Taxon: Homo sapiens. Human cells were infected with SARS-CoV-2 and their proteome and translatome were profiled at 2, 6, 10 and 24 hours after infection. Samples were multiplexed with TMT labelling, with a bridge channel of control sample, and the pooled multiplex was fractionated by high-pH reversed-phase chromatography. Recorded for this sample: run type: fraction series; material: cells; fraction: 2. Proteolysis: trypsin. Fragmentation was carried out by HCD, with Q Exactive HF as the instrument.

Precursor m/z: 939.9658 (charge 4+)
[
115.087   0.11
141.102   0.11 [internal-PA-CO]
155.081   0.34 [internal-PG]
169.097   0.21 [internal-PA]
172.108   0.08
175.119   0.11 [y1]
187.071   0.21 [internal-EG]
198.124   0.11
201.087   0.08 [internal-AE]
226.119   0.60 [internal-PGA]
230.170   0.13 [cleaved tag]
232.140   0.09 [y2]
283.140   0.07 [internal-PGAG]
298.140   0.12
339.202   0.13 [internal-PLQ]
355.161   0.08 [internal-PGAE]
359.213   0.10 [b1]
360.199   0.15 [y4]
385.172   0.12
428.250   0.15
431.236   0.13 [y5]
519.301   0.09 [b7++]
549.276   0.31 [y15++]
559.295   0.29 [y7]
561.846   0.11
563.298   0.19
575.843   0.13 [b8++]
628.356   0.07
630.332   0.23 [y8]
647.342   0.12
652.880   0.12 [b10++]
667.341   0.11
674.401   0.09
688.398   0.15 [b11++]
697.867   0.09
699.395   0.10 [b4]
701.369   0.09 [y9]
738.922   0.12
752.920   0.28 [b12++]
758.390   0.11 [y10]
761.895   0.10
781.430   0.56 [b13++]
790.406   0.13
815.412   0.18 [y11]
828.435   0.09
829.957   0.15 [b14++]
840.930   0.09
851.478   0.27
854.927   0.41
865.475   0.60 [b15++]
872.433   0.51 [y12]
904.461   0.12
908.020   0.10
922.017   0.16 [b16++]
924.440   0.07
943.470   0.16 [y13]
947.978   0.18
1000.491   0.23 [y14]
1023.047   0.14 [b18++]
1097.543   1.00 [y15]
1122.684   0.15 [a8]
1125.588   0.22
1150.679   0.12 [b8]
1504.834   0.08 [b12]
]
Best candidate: (tmt)-ESPRPLQLPGAEGPAISDGEEGGGEPGAGGGAAGAAGAGR
Confidence: secure
PTMs: a TMT 6/10/11-plex tag on the N-terminus
Formula: C153[13C]4H251N48[15N]O58
Theoretical neutral mass: 3755.8302 Da
Mass error: +1.0 ppm
Matched intensity: 72%
Bond coverage: 25 of 39
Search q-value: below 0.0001
From protein: La-related protein 1 (LARP1, Q6PKG0)
Organism: Homo sapiens
Observed mass: 3755.834 Da